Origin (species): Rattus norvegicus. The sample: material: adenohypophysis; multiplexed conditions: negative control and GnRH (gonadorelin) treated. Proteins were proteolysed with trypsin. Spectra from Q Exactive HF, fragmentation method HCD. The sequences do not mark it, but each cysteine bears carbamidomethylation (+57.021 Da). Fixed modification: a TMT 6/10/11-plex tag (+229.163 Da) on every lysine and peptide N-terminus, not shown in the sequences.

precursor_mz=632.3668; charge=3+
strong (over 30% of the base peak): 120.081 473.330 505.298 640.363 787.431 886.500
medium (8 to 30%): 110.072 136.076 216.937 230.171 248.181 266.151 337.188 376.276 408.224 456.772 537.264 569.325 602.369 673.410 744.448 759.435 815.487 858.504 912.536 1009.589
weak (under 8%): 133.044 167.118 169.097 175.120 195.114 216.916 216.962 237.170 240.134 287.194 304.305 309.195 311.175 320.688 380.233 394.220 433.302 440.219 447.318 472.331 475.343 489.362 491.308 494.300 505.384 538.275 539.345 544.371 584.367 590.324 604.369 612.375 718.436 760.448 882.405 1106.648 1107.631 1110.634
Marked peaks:
* 376.276 = y1 +K
* 473.330 = y2 +P
* 237.170 = y2++
* 602.369 = y3 +E
* 673.410 = y4 +A
* 744.448 = y5 +A
* 815.487 = y6 +A
* 912.536 = y7 +P
* 456.772 = y7++
* 1009.589 = y8 +P
* 505.298 = y8++
* 287.194 = b1 +G
* 569.325 = b4 +PNA
* 640.363 = b5 +A
* 787.431 = b6 +F
* 886.500 = b7 +V
* 584.367 = y3-H2O
* 759.435 = a6
* 858.504 = a7
* 167.118 = int PP-CO
* 169.097 = int PA
* 195.114 = int PP
* 240.134 = int PAA
* 266.151 = int PPA
* 337.188 = int PPAA
* 408.224 = int PPAAA
* 537.264 = int PPAAAE
* 120.081 = imm. F
* 230.171 = tag ion
Call: GPNAAFVPPAAAEPK
Estimated probability: 99%
Other contenders: n/a
Modified residues: only the fixed ones; Formula: C82[13C]8H141N19[15N]2O23; Monoisotopic mass: 1894.0718 Da; Mass error: +3.6 ppm; Intensity explained: 81%; Bond coverage: 12 of 14; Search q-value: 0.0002; Measured neutral mass: 1894.079 Da